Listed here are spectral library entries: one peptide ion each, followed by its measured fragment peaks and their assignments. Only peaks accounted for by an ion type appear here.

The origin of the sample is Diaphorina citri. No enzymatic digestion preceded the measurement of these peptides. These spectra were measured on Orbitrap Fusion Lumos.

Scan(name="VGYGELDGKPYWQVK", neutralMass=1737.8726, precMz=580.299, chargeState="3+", mz_values=[129.102, 130.086, 136.076, 147.113, 157.097, 159.077, 186.124, 187.071, 193.097, 221.092, 246.181, 278.113, 300.155, 301.151, 350.134, 374.241, 407.155, 410.719, 503.281, 560.317, 560.791, 575.260, 617.339, 681.856, 710.367, 723.390, 791.899, 820.427, 1005.548, 1120.579], intensity_values=[7202, 759, 10000, 1572, 2122, 714, 1661, 1954, 2419, 1960, 1859, 1097, 679, 746, 1327, 773, 1141, 892, 678, 1298, 687, 1417, 1412, 676, 2996, 629, 1406, 9731, 1501, 1571], label=["a2", "y1-NH3", "Imm-Y", "y1", "b2", "int GE-CO", "int GK", "int GE", "int GY-CO", "int GY", "y2", "int GYG", "int GEL", "int DGK", "int YGE", "y3", "int GYGE", "y6^2", "y8^2", "y4", "y9^2", "int PYWQ", "y10^2", "y11^2", "y12^2", "y5", "y13^2", "y6", "y8", "y9"])
Posterior probability: 0.99

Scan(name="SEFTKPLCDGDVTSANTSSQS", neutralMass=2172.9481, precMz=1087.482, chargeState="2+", mz_values=[101.071, 189.087, 199.072, 216.097, 217.081, 234.107, 303.131, 304.114, 321.140, 364.151, 374.168, 447.187, 465.197, 509.218, 593.297, 601.229, 1193.520, 1292.593, 1393.656], intensity_values=[2077, 1649, 1804, 10000, 5861, 3075, 2425, 1344, 1882, 2631, 1449, 1549, 4531, 1482, 1551, 1498, 3528, 2568, 1841], label=["Imm-Q", "a2", "b2-H2O", "y2-H2O", "b2", "y2", "y3-H2O", "y3-NH3", "y3", "b3", "int TSAN", "b4-H2O", "b4", "y5", "b5", "int PLCDGD", "b11", "b12", "b13"])
Posterior probability: 0.99

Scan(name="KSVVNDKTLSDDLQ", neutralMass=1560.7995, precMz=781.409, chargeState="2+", mz_values=[130.050, 147.076, 216.133, 260.161, 318.092, 414.273, 431.177, 594.315, 643.336, 651.831, 708.373, 771.436, 772.900, 985.574, 1148.548, 1187.618, 1302.649, 1415.727], intensity_values=[3380, 10000, 1777, 3886, 3152, 2331, 1899, 2864, 3776, 7436, 3688, 2378, 2747, 2342, 1969, 1679, 2623, 2847], label=["y1-NH3", "y1", "b2", "y2", "int SDD", "b4", "int LSDD", "b11^2", "b6", "b12^2", "b13^2", "b7", "prec-NH3^2", "b9", "y10", "b11", "b12", "b13"])
Posterior probability: 0.99